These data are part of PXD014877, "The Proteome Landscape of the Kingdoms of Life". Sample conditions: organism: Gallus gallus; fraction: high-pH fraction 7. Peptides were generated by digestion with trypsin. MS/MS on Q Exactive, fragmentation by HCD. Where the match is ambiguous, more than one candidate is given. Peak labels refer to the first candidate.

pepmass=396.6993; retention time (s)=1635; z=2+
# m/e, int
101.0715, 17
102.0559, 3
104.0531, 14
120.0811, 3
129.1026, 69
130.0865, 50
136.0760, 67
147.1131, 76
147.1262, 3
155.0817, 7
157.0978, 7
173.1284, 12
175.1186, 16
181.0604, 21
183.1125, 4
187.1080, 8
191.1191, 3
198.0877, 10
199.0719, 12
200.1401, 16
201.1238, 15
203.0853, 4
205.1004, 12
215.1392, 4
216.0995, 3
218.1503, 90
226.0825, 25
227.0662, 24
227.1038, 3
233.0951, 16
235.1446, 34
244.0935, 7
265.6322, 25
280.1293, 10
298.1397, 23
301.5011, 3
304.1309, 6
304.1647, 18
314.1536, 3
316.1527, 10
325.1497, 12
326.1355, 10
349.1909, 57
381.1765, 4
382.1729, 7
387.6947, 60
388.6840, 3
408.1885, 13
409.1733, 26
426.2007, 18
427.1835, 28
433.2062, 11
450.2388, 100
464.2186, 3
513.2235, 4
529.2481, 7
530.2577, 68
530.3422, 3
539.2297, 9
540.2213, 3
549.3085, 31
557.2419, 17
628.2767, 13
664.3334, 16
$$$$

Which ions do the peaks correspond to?
y(1) +K at 147.1131 | y(2) +A at 218.1503 | y(3) +M at 349.1909 | y(4) +T at 450.2388 | y(5) +V at 549.3085 | y(6) +D at 664.3334 | b(2) +QD at 244.0935 | y(1)-H2O at 129.1026 | y(1)-NH3 at 130.0865 | y(2)-H2O at 200.1401 | y(2)-NH3 at 201.1238 | b(2)-H2O at 226.0825 | b(2)-NH3 at 227.0662 | b(3)-H2O at 325.1497 | b(3)-NH3 at 326.1355 | b(4)-H2O at 426.2007 | b(4)-NH3 at 427.1835 | b(5)-H2O at 557.2419 | b(6)-H2O at 628.2767 | a(1) at 101.0715 | a(2) at 216.0995 | prec-H2O(2+) at 387.6947 | int(MA) at 203.0853 | int(TM-CO) at 205.1004 | int(TM) at 233.0951 | int(DVT-H2O) at 298.1397 | int(TMA) at 304.1309 | int(DVT) at 316.1527 | imm. M at 104.0531

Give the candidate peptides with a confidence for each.
QDVTMAK [0.99]

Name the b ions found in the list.
b2.

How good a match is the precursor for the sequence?
-0.9 ppm, based on a calculated m/z of 396.6996.

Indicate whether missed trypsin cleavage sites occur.
Zero.

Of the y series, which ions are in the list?
y1, y2, y3, y4, y5 and y6.